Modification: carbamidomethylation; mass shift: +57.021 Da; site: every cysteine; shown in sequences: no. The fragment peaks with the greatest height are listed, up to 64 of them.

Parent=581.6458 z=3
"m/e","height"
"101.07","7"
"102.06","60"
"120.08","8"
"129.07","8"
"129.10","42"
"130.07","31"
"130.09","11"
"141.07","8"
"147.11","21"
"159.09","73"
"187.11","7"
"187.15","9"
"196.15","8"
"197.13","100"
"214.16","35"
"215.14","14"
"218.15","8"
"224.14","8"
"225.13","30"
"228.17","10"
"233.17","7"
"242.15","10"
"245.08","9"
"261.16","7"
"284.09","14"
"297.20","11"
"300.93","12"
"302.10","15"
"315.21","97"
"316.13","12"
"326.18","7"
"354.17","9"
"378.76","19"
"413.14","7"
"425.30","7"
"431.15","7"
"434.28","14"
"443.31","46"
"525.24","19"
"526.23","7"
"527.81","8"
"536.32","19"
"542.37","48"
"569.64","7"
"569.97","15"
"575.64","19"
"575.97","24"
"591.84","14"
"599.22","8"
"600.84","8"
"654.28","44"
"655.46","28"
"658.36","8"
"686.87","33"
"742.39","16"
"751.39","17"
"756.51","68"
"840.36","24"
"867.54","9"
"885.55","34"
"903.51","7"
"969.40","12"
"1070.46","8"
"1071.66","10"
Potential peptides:
1. QLEGDEWETLVKPAK | 99%
Precursor mass error: +15.4 ppm
Explained intensity: 88%
Backbone bonds with an ion: 13 of 14
Protein match: S-adenosylmethionine:tRNA ribosyltransferase-isomerase (queA, A0A1D2KIQ1)
Location: 86-100
Taxon: Brochothrix thermosphacta
Neutral mass: 1741.916 Da
Order not shown by the fragments: Q1-L2
Ions assigned: 101.07: a1; 102.06: Imm-E; 129.10: y1-H2O; 130.09: y1-NH3; 147.11: y1; 159.09: Imm-W; 187.15: int(TL-CO); 197.13: int(TL-H2O); 214.16: a2; 215.14: int(TL); 218.15: y2; 224.14: b2-H2O; 225.13: b2-NH3; 228.17: int(VK); 242.15: b2; 245.08: int(DE); 284.09: int(EGD-H2O); 297.20: y3-H2O; 302.10: int(EGD); 315.21: y3; 316.13: int(EW); 354.17: b3-NH3; 378.76: y7²⁺; 431.15: int(EGDE); 434.28: y8-H2O²⁺; 443.31: y4; 525.24: b5-H2O; 526.23: b5-NH3; 527.81: y9-NH3²⁺; 536.32: y9²⁺; 542.37: y5; 575.64: parent-H2O³⁺; 575.97: parent-NH3³⁺; 591.84: y10-H2O²⁺; 600.84: y10²⁺; 654.28: b6-H2O; 655.46: y6; 658.36: y11²⁺; 686.87: y12²⁺; 742.39: y13-H2O²⁺; 751.39: y13²⁺; 756.51: y7; 840.36: b7-H2O; 867.54: y8-H2O; 885.55: y8; 969.40: b8-H2O; 1070.46: b9-H2O

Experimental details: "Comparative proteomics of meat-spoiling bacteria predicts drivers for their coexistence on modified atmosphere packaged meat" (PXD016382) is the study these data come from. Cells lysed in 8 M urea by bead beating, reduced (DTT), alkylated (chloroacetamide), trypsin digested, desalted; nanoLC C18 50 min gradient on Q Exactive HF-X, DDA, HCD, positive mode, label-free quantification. Sample conditions: material: bacterial cells; medium: meat simulation medium; time: exponential growth phase. The digestion used trypsin. Fragmentation by HCD; spectra measured on Q Exactive HF-X.